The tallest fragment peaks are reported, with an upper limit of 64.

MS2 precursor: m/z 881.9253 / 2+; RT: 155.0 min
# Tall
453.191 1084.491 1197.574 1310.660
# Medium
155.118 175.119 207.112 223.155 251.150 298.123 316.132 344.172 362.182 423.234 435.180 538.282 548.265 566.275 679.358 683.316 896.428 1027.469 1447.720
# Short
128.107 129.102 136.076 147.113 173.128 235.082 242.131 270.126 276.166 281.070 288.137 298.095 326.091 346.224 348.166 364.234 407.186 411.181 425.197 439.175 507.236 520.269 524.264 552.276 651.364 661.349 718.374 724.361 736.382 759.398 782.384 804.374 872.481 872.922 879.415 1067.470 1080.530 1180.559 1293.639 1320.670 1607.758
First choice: [+42.0106]-LC[+57.0215]HLLGMNVMEFTR (prob. 85%); or anything else (prob. 15%)
Chemical formula: C76H123N21O21S3
Monoisotopic mass: 1761.8365 Da
Error: -0.2 ppm
Backbone bonds with an ion: 13 of 13
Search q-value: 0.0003
Source protein: Myosin-10 (Myh10, Q61879)
Position in protein: 381-394
Taxon: Mus musculus
Order not shown by the fragments: none
Labelled peaks: 1197.574 y10, 1084.491 y9, 1310.660 y11, 453.191 b3, 566.275 b4, 1447.720 y12, 435.180 b3-H2O, 548.265 b4-H2O, 896.428 y7, 251.150 int. HL, 1027.469 y8, 298.123 b2-H2O, 679.358 b5, 423.234 y3, 316.132 b2, 683.316 y5, 538.282 a4, 175.119 y1, 223.155 int. HL-CO, 128.107 a1, 724.361 y12²⁺, 411.181 int. C[+57.0215]HL, 298.095 int. C[+57.0215]H, 552.276 y4, 782.384 y6, 288.137 a2, 736.382 b6, 661.349 b5-H2O, 872.922 p-H2O²⁺, 276.166 y2, 804.374 y13²⁺, 1080.530 b9, 364.234 int. HLL, 718.374 b6-H2O, 1067.470 y9-NH3, 425.197 a3, 651.364 a5, 1607.758 y13, 1293.639 y11-NH3, 524.264 int. C[+57.0215]HLL

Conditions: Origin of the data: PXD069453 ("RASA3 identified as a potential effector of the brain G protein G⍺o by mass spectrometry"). Material from Mus musculus was analysed. The peptides come from proteins digested with trypsin. These spectra were measured on Q Exactive Plus.